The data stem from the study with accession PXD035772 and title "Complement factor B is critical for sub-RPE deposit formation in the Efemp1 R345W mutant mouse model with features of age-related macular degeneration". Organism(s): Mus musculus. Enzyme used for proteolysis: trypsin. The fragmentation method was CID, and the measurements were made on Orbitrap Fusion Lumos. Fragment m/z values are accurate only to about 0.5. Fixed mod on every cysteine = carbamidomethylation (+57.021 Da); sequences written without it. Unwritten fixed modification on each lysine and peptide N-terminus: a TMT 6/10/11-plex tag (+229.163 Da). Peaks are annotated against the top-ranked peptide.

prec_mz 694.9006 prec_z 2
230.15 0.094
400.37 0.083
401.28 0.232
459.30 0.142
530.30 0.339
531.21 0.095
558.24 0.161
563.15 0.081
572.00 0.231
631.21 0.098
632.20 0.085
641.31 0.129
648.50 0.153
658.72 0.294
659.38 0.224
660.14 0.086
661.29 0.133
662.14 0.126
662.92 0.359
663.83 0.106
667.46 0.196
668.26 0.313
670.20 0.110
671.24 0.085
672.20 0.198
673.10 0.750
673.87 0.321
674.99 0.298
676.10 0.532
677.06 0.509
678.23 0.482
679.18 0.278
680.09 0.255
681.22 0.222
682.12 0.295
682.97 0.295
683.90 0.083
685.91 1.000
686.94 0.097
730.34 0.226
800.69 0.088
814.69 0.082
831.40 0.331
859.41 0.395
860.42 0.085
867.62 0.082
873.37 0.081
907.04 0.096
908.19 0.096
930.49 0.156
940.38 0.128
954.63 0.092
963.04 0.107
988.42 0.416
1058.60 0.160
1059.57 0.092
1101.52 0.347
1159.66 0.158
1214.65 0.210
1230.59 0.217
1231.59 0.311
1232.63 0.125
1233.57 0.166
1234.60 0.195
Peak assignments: y3 401.28 | b2 459.30 | y4 or a3 530.30 | b3 558.24 | b4-H2O or y5-H2O 641.31 | b4 or y5 659.38 | parent-H2O++ 685.91 | y6 or b5 730.34 | y7 831.40 | b6 859.41 | b6 isotope 860.42 | y8 930.49 | b7 988.42 | y9 1058.60 | y9 isotope 1059.57 | b8 1101.52 | b9 1214.65
Rank 1: TQVTAEELLR
Estimated confidence: 99%
Modified residues: only the fixed ones; Elemental formula: C57[13C]4H106N15[15N]O20; Calculated monoisotopic mass: 1387.7874 Da; Share of listed intensity explained: 33%; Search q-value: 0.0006; Protein match: Epiplakin (Eppk1, Q8R0W0); Measured neutral mass: 1387.787 Da; Residues the ladder does not order: T4-E6